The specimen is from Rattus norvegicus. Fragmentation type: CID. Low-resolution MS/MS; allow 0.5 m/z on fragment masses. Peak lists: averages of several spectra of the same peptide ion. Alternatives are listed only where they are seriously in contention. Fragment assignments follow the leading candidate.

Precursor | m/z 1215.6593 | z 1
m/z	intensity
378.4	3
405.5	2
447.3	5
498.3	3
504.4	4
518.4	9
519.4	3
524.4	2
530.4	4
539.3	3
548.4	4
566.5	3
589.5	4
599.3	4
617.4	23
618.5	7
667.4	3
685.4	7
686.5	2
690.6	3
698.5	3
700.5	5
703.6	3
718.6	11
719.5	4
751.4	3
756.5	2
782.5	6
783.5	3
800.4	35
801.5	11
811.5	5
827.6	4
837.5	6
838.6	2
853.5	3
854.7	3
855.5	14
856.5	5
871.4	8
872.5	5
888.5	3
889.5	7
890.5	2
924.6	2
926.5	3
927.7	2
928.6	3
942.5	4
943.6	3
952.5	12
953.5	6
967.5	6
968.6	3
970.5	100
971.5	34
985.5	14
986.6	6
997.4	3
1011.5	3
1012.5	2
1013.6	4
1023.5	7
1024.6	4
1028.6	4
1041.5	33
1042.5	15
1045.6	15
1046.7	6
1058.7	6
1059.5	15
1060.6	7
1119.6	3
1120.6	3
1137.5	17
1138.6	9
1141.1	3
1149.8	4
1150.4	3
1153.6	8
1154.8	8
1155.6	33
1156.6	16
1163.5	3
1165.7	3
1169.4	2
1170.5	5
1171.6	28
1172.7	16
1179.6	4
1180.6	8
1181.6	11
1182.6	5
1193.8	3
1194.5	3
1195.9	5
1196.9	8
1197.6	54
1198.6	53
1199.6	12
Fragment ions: y9 1045.6 | b5 518.4 | b6 +V 617.4 | b8 +TH 855.5 | b9 +D 970.5 | b10 +A 1041.5 | b9-H2O 952.5 | parent-H2O 1197.6 | b5+i 519.4 | b6+i 618.5 | b8+i 856.5 | b9-H2O+i 953.5 | b9+i 971.5 | b10+i 1042.5 | y9+i 1046.7
Candidates:
1) GIPHLVTHDAR - very high, 99%
Mods: none
Calculated mass: 1214.6520 Da
Share of listed intensity explained: 37%
Protein's organism: Rattus norvegicus
Order taken from the database: G1-I2, P3-L5, T7-H8